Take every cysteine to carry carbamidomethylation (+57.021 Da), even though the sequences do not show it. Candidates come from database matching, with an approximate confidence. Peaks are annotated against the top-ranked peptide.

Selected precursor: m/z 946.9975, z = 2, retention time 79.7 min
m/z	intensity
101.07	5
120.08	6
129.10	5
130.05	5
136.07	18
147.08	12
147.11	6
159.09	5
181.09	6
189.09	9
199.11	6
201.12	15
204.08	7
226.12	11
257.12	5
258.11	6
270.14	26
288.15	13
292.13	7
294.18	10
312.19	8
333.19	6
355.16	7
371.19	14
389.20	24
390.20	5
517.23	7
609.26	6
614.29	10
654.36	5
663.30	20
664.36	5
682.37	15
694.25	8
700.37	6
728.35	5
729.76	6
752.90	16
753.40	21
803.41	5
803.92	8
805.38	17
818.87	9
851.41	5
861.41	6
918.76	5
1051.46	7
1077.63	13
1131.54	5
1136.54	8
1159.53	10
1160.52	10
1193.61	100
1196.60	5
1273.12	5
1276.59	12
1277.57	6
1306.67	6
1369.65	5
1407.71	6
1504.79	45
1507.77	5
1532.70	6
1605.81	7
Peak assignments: 129.10 is y1-H2O+, 136.07 is imm. Y, 147.11 is y1+, 159.09 is imm. W, 181.09 is int(TP-H2O), 189.09 is b2+, 199.11 is int(TP), 201.12 is int(TV), 270.14 is b3-H2O+, 288.15 is b3+, 294.18 is int(PTL-H2O), 312.19 is int(PTL), 333.19 is y2+, 371.19 is b4-H2O+, 389.20 is b4+, 682.37 is b7-H2O+, 752.90 is y13++, 753.40 is y13++ iso1, 803.41 is y14++, 803.92 is y14++ iso1, 1193.61 is y10+, 1504.79 is y13+
Best hit: STVTPTLPGETLTYVWK (90%)
Chemical formula: C88H137N19O27
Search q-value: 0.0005
Specificity: one end was not made by the enzyme

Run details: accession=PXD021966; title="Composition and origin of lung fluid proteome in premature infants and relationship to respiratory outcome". The sample was sourced from Homo sapiens. The sample: material: tracheal aspirate; clinical group: intubated premature infant with lung injury. Cleaved with trypsin. Setup: Q Exactive, HCD.